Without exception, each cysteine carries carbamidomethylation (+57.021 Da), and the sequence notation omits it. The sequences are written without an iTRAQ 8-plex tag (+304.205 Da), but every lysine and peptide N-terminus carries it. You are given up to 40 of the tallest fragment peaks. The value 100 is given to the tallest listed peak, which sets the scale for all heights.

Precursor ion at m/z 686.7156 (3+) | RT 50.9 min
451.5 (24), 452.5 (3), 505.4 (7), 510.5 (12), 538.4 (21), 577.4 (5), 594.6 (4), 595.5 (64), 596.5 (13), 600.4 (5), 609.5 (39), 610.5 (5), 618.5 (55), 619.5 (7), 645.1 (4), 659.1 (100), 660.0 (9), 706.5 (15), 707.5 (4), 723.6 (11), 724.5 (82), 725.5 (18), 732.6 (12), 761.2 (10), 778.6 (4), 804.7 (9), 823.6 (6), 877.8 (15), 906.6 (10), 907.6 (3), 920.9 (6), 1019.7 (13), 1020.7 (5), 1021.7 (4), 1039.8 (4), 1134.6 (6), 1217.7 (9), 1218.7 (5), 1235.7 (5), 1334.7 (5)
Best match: SIICQIDTVEGSK [confident, 99%]
Error: -1.9 ppm; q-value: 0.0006; Order not shown by the fragments: S1-I2, I3-C4, D7-T8
Annotation: 659.1: b9-H2O^2, 724.5: y4, 595.5: y3, 618.5: b3 or b8^2, 609.5: b8-H2O^2, 451.5: y1, 538.4: y2, 725.5: y4 isotope, 706.5: y4-H2O, 1019.7: b6, 596.5: y3 isotope, 510.5: b6^2, 732.6: b10^2, 723.6: b10-H2O^2, 761.2: b11^2, 906.6: b5, 1217.7: b8-H2O, 804.7: b12^2, 505.4: b2, 823.6: y5, 1020.7: b6 isotope, 1334.7: b9, 1235.7: b8, 600.4: b3-H2O, 1039.8: y7, 778.6: b4, 452.5: y1 isotope

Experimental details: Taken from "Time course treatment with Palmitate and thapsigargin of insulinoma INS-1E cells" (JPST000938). Species of origin: Rattus rattus. Digested with trypsin. The measurements used LTQ Orbitrap Velos as the mass spectrometer and CID for fragmentation. The fragment scans are low resolution (about ±0.5 m/z).